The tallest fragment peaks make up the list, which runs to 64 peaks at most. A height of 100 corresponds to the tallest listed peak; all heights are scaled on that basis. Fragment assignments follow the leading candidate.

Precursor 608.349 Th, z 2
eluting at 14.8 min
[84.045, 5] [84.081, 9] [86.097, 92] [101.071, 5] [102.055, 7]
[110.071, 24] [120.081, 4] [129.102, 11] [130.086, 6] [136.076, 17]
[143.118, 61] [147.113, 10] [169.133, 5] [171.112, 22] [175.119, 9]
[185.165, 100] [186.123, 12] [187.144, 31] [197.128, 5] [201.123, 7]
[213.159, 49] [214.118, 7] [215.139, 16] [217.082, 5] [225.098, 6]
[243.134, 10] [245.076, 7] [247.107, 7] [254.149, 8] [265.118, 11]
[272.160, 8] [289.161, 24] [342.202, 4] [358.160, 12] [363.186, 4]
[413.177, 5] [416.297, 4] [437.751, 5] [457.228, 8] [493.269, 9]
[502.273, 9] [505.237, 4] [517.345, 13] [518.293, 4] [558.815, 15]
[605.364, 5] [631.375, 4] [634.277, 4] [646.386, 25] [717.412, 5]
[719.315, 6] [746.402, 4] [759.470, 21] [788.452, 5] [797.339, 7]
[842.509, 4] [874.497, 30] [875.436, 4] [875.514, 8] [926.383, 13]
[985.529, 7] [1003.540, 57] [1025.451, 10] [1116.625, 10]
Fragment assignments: y1 at 147.113 | y3 at 416.297 | y4 at 517.345 | y5 at 646.386 | y6 at 759.470 | y7 at 874.497 | y7^2 at 437.751 | y8 at 1003.540 | y8^2 at 502.273 | y9 at 1116.625 | y9^2 at 558.815 | b2 at 213.159 | b3 at 342.202 | b4 at 457.228 | y1-18 at 129.102 | y1-17 at 130.086 | y8-18 at 985.529 | y8-18^2 at 493.269 | a2 at 185.165 | internal TL-28 at 187.144 | internal TL-18 at 197.128 | internal TL at 215.139 | internal ED-28 at 217.082 | internal LE at 243.134 | internal ED at 245.076 | internal LED at 358.160 | imm. E-18 at 84.045 | imm. K-17 at 84.081 | imm. L/I at 86.097 | imm. E at 102.055
Putative peptide: VLEDIETLRK (confidence 99%)
Formula: C53H94N14O18 | Theoretical neutral mass: 1214.6871 Da | Intensity explained: 64% | Protein match: Cell shape-determining protein MreB (mreB, A3DBK0) | Protein positions: 322-331 | Species: Acetivibrio thermocellus | Stretches of unproven order: L8-R9

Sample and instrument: Experimental condition: organism: SEM1b microbial consortium (Ruminiclostridium thermocellum, Coprothermobacter proteolyticus, Methanothermobacter thermautotrophicus and others); material: cells from culture; medium: spruce cellulose medium; time: 18 h. Enzymatic digestion was performed using trypsin. The fragmentation method was HCD, and the measurements were made on Q Exactive.